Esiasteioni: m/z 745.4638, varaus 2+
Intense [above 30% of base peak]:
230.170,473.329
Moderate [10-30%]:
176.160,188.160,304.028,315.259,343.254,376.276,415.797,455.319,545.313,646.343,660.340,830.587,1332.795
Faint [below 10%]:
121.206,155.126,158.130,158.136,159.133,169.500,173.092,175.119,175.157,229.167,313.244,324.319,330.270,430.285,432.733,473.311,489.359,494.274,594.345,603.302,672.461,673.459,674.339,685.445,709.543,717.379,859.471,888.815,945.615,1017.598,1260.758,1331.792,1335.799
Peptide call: (+229.16)-LSDDK(+229.16)PK(+229.16) (99%)
Formula: C58[13C]12H119N12[15N]3O19
Monoisotopic mass: 1488.9120 Da
Backbone bonds with an ion: 6 of 6
Matched peaks: 230.170 (intact tag); 473.329 (y2); 660.340 (b4); 376.276 (y1); 545.313 (b3); 343.254 (b1); 830.587 (y3); 455.319 (y2-H2O); 315.259 (a1); 473.311 (y4 2+); 945.615 (y4); 1017.598 (b5); 430.285 (b2)

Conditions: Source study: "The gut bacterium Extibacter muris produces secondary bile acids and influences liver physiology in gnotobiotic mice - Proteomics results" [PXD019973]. This one is from Mus musculus. The sample: material: liver. Enzymatic digestion was performed using trypsin. Instrument for these spectra: Q Exactive HF.